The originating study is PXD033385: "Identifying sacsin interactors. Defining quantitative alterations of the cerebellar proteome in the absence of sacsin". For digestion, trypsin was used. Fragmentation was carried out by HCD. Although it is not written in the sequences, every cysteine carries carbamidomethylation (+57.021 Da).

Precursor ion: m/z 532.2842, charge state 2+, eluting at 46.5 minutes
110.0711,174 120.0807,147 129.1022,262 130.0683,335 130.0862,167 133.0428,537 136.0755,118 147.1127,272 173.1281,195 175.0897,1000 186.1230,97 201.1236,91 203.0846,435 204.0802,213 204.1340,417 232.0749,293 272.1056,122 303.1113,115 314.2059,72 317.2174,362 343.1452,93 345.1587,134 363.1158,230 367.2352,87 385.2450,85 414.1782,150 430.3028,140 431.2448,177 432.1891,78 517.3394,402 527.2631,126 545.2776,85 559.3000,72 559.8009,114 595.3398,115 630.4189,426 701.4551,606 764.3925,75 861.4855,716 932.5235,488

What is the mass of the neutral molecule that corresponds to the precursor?
1062.554 Da; that is (m/z − 1.00728) times 2.

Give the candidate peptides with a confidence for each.
MACAISILGK, 99%

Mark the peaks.
129.10: y1-H2O | 130.09: y1-NH3 | 133.04: immonium C(cam) | 147.11: y1 | 173.13: IS-CO internal | 175.09: a2 | 186.12: y2-H2O | 201.12: IS internal | 203.08: b2 | 204.08: AC-CO internal | 204.13: y2 | 232.07: AC internal | 303.11: ACA internal | 314.21: ISI internal | 317.22: y3 | 345.16: CAI internal | 363.12: b3 | 385.25: AISI internal | 430.30: y4 | 431.24: y8++ | 432.19: CAIS internal | 517.34: y5 | 630.42: y6 | 701.46: y7 | 861.49: y8 | 932.52: y9

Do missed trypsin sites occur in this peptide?
Zero missed sites.

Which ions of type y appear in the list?
y1, y2, y3, y4, y5, y6, y7, y8 and y9.

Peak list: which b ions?
b2 and b3.